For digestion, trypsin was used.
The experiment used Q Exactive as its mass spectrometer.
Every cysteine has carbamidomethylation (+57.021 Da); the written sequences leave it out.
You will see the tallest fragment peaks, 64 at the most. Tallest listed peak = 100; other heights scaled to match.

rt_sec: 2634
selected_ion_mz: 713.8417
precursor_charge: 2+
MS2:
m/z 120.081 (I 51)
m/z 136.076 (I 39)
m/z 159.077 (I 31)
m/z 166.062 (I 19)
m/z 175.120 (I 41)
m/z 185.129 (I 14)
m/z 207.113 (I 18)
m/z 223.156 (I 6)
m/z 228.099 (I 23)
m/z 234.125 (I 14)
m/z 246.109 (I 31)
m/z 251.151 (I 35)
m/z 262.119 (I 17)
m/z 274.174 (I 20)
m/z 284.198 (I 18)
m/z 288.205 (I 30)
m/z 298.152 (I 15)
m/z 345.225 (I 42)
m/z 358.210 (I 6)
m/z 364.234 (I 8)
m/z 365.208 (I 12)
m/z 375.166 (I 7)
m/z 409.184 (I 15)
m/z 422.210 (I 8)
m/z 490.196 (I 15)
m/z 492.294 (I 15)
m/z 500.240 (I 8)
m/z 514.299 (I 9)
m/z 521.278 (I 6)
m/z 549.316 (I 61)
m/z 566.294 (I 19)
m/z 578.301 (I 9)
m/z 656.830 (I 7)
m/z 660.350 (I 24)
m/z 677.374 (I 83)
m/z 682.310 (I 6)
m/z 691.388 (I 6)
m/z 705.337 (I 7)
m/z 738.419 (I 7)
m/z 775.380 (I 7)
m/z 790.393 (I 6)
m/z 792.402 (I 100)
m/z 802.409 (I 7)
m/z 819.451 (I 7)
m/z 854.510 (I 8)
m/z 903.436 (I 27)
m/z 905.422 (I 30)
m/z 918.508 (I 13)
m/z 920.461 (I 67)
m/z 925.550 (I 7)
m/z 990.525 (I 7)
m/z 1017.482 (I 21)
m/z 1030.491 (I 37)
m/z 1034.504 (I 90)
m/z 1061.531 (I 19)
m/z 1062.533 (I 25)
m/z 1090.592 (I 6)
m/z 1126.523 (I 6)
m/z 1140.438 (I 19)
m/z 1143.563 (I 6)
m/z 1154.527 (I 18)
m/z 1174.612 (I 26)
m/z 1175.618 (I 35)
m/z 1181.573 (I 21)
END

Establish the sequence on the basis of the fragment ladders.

The precursor is at m/z 713.8417, its charge is 2+, and its neutral mass is 1425.669 Da.

Take water plus a proton (19.018) as the start and read the y series from the C-terminus:
y1 175.120: +156.102 = R
y2 288.205: +113.085 = L/I
y3 345.225: +57.020 = G
y4 492.294: +147.069 = F
y5 549.316: +57.022 = G
y6 677.374: +128.058 = Q
y7 792.402: +115.028 = D
y8 920.461: +128.059 = Q
y9 1034.504: +114.043 = N
y10 1181.573: +147.069 = F
Remainder from the last y ion to MH+: 245.10 = a gap that may be M + N (this step gives no order)

Start at 1.007 (a proton) and follow the b series from the N-terminus:
b2 159.077: +158.070 = a gap that may be A + S, or G + T (this step gives no order)
b3 246.109: +87.032 = S

The steps fix (158.070 Da)SFNQDQGFGLR, where a mass stands for residues that they leave open. L stands for leucine or isoleucine, which have the same mass.

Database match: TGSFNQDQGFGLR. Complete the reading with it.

TG accounts for the 158.070 gap (calc. 158.069).
Whole peptide: calculated 1425.664 Da, measured 1425.669.

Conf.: 99%
Annotated peaks: {"immonium F": 120.081, "b2": 159.077, "y1": 175.120, "b3-H2O": 228.099, "FN-CO internal": 234.125, "b3": 246.109, "FN internal": 262.119, "y2": 288.205, "y3": 345.225, "b4-H2O": 375.166, "b5-NH3": 490.196, "y4": 492.294, "y5": 549.316, "y6-NH3": 660.350, "y6": 677.374, "y7-NH3": 775.380, "y7": 792.402, "y8-NH3": 903.436, "y8": 920.461, "y9-NH3": 1017.482, "y9": 1034.504, "y10": 1181.573}